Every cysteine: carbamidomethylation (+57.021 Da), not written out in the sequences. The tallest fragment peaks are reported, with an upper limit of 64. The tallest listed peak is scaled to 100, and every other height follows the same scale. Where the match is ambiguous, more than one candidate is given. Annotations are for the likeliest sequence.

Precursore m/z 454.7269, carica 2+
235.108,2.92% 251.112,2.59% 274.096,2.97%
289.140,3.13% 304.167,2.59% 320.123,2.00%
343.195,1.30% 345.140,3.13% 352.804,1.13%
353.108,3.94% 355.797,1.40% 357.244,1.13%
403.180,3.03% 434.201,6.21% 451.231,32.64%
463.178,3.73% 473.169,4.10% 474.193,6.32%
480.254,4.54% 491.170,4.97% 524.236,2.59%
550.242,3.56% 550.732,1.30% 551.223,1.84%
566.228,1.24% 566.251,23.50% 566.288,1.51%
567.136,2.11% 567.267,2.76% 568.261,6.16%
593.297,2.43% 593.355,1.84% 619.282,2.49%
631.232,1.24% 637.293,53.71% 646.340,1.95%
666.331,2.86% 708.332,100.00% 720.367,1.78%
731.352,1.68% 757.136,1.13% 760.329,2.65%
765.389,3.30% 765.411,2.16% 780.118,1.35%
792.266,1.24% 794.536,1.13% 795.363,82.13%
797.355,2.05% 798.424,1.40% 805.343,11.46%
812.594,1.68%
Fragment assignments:
| m/z | ion |
|---|---|
| 451.231 | y3 |
| 566.251 | y4 |
| 637.293 | y5 |
| 708.332 | y6 |
| 795.363 | y7 |
| 343.195 | b4 |
| 434.201 | y3-NH3 |
| 619.282 | y5-H2O |
| 345.140 | int(SAAD) |
Best match: LSAADFER
Confidence: near certain
PTMs: none
Formula: C39H61N11O14
Monoisotopic mass: 907.4399 Da
Organism: Caulobacter vibrioides

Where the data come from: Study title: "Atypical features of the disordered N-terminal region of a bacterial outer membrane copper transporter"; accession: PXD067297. The sample material stems from Caulobacter vibrioides NA1000. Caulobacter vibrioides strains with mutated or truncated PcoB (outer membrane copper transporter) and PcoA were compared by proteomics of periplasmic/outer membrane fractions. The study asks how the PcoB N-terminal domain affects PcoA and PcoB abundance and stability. Sample details: strain: NA1000; medium: PYE. Cleaved with trypsin. Spectra were acquired on timsTOF Pro.